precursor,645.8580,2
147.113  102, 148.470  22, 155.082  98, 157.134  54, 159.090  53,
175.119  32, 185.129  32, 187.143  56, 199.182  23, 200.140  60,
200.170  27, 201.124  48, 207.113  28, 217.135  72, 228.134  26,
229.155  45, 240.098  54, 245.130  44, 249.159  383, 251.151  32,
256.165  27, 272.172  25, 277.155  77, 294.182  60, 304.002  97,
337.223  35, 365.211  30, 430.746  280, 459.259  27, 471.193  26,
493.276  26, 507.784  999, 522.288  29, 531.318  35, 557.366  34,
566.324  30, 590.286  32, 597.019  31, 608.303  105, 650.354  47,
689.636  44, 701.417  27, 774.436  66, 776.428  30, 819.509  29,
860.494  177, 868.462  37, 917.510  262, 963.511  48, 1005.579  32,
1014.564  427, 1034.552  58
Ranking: {"YLPGPLQDIFK": "99%"}
Chemical formula: C63H95N13O16 | Mass error: -0.4 ppm | Share of listed intensity explained: 68% | Bond coverage: 7 of 10 | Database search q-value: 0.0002 | Measured neutral mass: 1289.701 Da | Order not shown by the fragments: Y1-L2, P5-L6, D8-I9
Fragment ions: 147.11 = y1; 294.18 = y2; 522.29 = y4; 650.35 = y5; 860.49 = y7; 430.75 = y7 2+; 917.51 = y8; 459.26 = y8 2+; 1014.56 = y9; 507.78 = y9 2+; 277.16 = b2; 249.16 = a2; 155.08 = int. PG; 493.28 = int. PGPLQ; 608.30 = int. PGPLQD

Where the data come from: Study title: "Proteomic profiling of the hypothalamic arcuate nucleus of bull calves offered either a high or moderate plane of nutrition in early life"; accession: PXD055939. Material from Bos taurus was analysed. Sample conditions: material: hypothalamic arcuate nucleus. The digesting enzyme was trypsin. Fragmentation by HCD; spectra measured on Q Exactive HF.